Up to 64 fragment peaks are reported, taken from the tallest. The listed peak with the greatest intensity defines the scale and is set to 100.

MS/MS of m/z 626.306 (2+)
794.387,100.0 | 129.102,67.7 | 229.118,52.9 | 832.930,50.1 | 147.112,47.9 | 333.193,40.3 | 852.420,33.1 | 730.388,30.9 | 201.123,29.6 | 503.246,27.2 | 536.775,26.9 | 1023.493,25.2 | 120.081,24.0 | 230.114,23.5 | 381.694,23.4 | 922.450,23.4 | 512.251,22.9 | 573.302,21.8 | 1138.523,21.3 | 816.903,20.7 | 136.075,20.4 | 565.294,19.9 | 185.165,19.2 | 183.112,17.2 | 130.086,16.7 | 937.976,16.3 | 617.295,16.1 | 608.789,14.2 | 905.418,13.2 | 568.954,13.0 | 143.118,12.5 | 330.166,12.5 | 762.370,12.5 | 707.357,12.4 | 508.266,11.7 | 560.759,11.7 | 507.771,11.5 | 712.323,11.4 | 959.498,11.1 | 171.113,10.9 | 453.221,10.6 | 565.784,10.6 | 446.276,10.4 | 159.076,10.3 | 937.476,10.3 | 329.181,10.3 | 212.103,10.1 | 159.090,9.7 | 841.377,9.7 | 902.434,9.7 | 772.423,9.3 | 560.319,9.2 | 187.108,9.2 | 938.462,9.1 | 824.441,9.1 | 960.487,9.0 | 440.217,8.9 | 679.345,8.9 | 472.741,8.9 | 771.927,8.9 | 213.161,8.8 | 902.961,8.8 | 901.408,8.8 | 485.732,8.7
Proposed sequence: LDTQSM[+15.9949]NLWK
Est. probability: 99%
PTMs: oxidation on M6; Molecular formula: C54H86N14O18S; Calculated monoisotopic mass: 1250.5965 Da; Share of listed intensity explained: 54%; Source protein: Uroporphyrinogen decarboxylase (ABID13_002836, A0A3E2VSA2); Species: Enterocloster citroniae; Residues whose order the peaks leave open: none
Interpreted peaks: {"y6+": 794.387, "y1-H2O+": 129.102, "b2+": 229.118, "y1+": 147.112, "y2+": 333.193, "y6-CH4SO+": 730.388, "a2+": 201.123, "y8-H2O++": 503.246, "y8+": 1023.493, "int(TQ)": 230.114, "y7+": 922.450, "y8++": 512.251, "y9+": 1138.523, "y1-NH3+": 130.086, "precursor-H2O++": 617.295, "y7-NH3+": 905.418, "b3+": 330.166, "y5+": 707.357, "y9-H2O++": 560.759, "y8-CH4SO+": 959.498, "y3+": 446.276, "int(TQ-H2O)": 212.103, "Imm-W": 159.090, "y4+": 560.319, "b4-H2O+": 440.217, "b8-H2O+": 901.408}

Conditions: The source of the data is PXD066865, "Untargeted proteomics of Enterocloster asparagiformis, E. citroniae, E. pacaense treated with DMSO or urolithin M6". Sample details: material: cell lysate; treatment: vehicle (DMSO); time: 4 h. The digesting enzyme was trypsin. Measured on Orbitrap Fusion.